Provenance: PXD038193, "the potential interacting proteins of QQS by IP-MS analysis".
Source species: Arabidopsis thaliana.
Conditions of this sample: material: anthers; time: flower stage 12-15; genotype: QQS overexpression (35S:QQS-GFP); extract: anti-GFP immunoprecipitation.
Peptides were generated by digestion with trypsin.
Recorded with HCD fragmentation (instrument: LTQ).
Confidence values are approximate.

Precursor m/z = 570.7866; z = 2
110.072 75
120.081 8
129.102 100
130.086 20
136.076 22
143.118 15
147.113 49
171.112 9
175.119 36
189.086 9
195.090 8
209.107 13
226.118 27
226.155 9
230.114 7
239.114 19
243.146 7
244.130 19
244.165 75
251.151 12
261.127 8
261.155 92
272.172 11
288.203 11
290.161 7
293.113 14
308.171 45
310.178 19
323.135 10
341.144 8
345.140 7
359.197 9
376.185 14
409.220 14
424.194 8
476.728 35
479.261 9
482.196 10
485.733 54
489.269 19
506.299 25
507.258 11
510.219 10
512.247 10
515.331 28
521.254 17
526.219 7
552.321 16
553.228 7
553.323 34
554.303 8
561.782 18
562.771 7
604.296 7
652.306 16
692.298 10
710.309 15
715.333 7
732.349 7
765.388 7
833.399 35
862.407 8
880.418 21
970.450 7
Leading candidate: VAHTQDIDNK
Confidence: 99%
Calculated mass: 1139.5571 Da; Mass error: +1.4 ppm; Intensity explained: 61%; Cleavages seen: 9 of 9; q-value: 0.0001; Order not shown by the fragments: none
Matched peaks:
- immonium H, 110.07
- y1-H2O, 129.10
- y1-NH3, 130.09
- a2, 143.12
- y1, 147.11
- b2, 171.11
- internal TQ, 230.11
- internal HT, 239.11
- y2-H2O, 243.15
- y2-NH3, 244.13
- y2, 261.16
- b3-H2O, 290.16
- b3, 308.17
- internal TQD, 345.14
- y3, 376.19
- b4, 409.22
- y8-H2O(2+), 476.73
- internal HTQD, 482.20
- y8(2+), 485.73
- y4, 489.27
- y9-H2O(2+), 512.25
- y9(2+), 521.25
- precursor-H2O(2+), 561.78
- y5, 604.30
- b6, 652.31
- y6-NH3, 715.33
- y6, 732.35
- b7, 765.39
- y7, 833.40
- b8-H2O, 862.41
- b8, 880.42
- y8, 970.45